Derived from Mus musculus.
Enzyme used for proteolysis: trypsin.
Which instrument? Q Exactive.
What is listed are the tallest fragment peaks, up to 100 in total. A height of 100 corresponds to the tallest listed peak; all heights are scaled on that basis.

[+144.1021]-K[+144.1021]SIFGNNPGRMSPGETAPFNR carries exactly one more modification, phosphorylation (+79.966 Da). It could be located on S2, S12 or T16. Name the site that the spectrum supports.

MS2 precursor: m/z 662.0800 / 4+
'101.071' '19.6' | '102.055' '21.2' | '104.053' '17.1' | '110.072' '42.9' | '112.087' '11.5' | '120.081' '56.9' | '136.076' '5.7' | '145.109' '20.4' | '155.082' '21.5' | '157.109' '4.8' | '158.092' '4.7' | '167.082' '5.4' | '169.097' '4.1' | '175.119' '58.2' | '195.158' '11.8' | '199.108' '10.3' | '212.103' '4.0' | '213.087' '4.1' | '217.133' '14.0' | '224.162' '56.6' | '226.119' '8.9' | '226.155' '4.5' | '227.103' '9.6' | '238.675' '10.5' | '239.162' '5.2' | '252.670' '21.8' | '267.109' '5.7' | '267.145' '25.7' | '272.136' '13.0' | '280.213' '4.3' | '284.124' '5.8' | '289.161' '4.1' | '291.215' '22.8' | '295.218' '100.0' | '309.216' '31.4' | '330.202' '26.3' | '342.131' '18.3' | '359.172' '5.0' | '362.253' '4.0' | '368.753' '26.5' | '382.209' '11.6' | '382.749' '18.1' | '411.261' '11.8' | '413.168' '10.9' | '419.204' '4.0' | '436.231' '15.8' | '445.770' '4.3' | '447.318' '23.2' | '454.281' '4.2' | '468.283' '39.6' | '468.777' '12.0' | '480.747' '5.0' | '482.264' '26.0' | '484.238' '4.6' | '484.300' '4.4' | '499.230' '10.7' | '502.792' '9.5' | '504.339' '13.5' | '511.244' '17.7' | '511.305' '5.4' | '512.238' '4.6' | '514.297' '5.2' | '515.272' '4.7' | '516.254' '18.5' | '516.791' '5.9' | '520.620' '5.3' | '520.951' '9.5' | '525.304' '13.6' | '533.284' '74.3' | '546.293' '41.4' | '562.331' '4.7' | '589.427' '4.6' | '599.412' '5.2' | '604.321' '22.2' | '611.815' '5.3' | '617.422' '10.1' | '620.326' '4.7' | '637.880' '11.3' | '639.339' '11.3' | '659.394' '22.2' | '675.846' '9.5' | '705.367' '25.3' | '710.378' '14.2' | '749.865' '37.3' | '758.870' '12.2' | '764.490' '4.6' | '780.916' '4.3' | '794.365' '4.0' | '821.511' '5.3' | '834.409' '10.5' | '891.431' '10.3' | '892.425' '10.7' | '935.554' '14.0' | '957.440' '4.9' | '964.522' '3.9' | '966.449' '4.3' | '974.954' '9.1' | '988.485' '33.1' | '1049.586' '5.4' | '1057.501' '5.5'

It is on S12, making the peptide [+144.1021]-K[+144.1021]SIFGNNPGRMS[+79.9663]PGETAPFNR. S12, not T16, is consistent with y6 at 705.367, y7 at 834.409 and y9 at 988.485. ion(s): b2(2+) at 252.670, b3(2+) at 309.216 and b6(2+) at 468.283 | fits: S12 | does not fit: S2.

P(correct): 99%
Matched peaks: y4 533.284; y1 175.119; F immonium 120.081; b6(2+) 468.283; y14-H3PO4(2+) 749.865; y9 988.485; b3(2+) 309.216; y4(2+) 267.145; y6 705.367; y5 604.321; b2(2+) 252.670; int PG 155.082; E immonium 102.055; intact tag 145.109; y4-NH3 516.254; b4(2+) 382.749; M immonium 104.053; y3 436.231; b6 935.554; b7(2+) 525.304; b2 504.339; y2-NH3 272.136; b5(2+) 411.261; R-NH3 immonium 112.087; y17-H3PO4(2+) 892.425; y7 834.409; y8 891.431; b3 617.422; b7-NH3(2+) 516.791; int PGE 284.124; y10-H3PO4 1057.501; b5 821.511; b3-H2O 599.412; int PFN 359.172; y1-H2O 157.109; y1-NH3 158.092; y4-H2O 515.272; b4 764.490; a3 589.427; int AP 169.097; y2 289.161; y3-NH3 419.204; int NP 212.103